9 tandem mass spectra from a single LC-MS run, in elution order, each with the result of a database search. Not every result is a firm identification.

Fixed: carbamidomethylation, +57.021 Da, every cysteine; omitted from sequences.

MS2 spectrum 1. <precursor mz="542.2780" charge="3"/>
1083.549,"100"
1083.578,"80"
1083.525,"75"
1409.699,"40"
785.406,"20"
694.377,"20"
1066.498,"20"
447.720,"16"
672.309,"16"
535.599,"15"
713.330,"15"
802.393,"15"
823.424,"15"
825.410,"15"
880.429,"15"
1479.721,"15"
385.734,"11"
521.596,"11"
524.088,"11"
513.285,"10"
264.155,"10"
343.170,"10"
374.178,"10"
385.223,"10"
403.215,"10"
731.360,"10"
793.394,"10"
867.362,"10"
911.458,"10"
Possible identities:
1) SKEDVATAEYVERK	fairly high, 85%
Theoretical neutral mass: 1623.8104 Da
Observed mass: 1623.812 Da
Interpreted peaks: y6-H2O++ = 403.215; y5 = 694.377; b7 = 731.360; b8 = 802.393; y6 = 823.424; y12 = 1409.699

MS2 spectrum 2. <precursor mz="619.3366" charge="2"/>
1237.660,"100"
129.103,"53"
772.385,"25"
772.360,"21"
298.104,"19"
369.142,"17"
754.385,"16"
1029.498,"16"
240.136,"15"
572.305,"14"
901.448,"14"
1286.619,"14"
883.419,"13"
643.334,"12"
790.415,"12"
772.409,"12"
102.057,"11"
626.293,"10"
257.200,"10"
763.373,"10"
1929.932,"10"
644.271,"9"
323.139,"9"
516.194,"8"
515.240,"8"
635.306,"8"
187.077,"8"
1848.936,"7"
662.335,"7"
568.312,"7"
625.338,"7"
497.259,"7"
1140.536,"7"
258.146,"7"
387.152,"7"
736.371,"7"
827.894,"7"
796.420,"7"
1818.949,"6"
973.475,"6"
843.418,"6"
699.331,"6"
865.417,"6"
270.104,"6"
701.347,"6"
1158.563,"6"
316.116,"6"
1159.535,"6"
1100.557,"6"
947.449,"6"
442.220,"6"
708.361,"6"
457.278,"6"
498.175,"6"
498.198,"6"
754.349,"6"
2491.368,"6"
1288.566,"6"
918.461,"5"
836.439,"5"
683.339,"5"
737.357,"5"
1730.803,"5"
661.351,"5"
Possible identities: unassigned
Observed mass: 1236.659 Da

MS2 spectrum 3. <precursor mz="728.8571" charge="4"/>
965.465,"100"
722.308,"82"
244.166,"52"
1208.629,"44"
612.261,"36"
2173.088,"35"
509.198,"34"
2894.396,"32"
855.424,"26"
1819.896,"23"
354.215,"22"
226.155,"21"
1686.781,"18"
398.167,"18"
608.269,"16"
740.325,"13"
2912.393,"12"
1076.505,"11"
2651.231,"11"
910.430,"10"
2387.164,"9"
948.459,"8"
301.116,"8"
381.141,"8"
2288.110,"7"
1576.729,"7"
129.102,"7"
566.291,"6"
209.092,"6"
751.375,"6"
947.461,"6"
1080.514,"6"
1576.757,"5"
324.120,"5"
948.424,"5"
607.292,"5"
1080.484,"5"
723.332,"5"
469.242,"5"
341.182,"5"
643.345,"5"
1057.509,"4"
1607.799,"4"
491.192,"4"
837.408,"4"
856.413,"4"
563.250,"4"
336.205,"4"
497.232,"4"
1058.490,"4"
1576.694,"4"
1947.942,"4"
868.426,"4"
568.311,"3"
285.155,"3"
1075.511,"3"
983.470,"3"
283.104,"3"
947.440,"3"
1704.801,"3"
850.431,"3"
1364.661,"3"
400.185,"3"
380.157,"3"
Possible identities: not identified
Observed mass: 2911.399 Da

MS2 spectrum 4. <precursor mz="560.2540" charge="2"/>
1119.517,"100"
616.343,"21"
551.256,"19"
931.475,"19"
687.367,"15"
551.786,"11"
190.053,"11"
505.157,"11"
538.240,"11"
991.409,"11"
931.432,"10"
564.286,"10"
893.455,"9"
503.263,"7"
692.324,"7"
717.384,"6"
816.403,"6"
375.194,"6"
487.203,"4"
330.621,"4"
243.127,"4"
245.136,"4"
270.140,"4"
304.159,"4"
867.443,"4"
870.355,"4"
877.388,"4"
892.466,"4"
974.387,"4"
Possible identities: unassigned
Observed mass: 1118.493 Da

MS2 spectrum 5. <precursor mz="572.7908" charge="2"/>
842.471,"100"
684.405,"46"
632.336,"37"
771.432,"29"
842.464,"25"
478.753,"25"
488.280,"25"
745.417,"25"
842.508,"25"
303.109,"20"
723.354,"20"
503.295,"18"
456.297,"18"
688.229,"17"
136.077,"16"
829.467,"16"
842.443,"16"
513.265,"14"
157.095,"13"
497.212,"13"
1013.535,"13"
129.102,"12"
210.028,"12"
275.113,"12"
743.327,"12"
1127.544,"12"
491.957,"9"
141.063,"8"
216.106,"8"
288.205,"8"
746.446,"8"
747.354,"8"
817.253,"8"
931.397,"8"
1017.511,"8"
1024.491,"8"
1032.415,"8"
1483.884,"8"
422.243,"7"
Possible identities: no reliable match
Observed mass: 1143.567 Da

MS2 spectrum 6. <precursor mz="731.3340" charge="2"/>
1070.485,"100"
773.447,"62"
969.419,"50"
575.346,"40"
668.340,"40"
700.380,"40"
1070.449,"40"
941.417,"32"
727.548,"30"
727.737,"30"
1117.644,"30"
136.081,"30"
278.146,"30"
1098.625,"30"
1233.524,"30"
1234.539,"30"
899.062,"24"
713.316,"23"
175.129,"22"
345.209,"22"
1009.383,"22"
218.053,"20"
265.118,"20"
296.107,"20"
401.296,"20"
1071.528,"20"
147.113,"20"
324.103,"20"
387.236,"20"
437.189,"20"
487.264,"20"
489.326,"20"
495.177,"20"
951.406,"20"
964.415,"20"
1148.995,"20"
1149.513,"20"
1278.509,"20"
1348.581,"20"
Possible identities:
1) LDYTDDAYQVMK	fairly high, 90%
Theoretical neutral mass: 1460.6493 Da
Observed mass: 1460.653 Da
Interpreted peaks: y1 = 147.113; y5 = 668.340; y8-H2O = 951.406; y8 = 969.419; y9 = 1070.485; y10 = 1233.524; y11 = 1348.581

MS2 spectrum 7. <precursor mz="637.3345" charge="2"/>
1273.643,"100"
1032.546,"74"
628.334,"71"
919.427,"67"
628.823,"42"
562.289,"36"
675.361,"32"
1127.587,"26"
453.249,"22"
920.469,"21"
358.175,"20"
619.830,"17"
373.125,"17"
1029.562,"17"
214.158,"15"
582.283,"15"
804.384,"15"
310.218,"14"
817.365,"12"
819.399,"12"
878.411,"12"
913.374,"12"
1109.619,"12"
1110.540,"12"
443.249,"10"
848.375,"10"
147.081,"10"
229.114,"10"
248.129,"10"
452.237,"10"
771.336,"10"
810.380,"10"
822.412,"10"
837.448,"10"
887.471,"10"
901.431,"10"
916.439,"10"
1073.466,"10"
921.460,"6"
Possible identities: no confident match
Observed mass: 1272.654 Da

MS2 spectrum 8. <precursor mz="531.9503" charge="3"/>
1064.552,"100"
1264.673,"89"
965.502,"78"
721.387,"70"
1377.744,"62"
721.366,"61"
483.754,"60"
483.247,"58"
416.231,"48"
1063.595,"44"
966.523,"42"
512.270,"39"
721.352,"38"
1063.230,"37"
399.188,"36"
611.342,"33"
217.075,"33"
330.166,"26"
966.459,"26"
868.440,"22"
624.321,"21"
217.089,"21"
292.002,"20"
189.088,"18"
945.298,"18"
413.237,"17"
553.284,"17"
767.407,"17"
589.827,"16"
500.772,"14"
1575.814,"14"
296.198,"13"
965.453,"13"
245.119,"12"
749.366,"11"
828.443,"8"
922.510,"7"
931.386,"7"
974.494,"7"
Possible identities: unassigned
Observed mass: 1592.829 Da

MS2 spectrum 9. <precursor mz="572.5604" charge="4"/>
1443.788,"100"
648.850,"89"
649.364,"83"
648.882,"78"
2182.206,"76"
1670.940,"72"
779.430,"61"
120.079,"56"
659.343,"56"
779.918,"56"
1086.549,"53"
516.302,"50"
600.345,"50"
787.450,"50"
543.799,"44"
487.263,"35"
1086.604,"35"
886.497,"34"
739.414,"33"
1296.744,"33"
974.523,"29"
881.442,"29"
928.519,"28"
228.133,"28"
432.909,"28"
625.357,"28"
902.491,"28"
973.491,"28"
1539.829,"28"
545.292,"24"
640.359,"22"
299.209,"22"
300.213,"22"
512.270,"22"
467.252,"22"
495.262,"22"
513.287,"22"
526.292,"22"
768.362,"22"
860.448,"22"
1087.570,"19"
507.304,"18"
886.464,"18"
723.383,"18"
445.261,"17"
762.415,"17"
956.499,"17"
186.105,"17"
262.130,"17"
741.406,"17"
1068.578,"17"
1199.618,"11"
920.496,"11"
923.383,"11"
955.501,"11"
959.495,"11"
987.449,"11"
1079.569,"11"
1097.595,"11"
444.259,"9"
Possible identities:
1) AGGLFRQAADTIIGSVPYPPTR	low, 60%
Observed mass: 2286.212 Da
Interpreted peaks: Imm-F = 120.079; y9++ = 487.263; y19++++ = 526.292; y10++ = 543.799; y11++ = 600.345; b13-H2O++ = 648.850; b13-NH3++ = 649.364; y21+++ = 739.414; b16++ = 779.430; y9-H2O = 955.501; y9-NH3 = 956.499; y10-H2O = 1068.578; y10 = 1086.604; b16-H2O = 1539.829

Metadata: Derived from Fasciola hepatica. The study characterises the protein cargo of extracellular vesicles released in vitro by adult Fasciola hepatica and isolated by a gravity flow dialysis method, comparing it with vesicles from differential centrifugation, and tests their immunomodulatory effects on murine dendritic cells. The deposited data are a shotgun proteomics identification of the gravity-flow vesicles. The sample: material: extracellular vesicles from excretory-secretory products; time: adult stage, 5 h culture; extract: gravity flow dialysis isolation. The digestion used trypsin.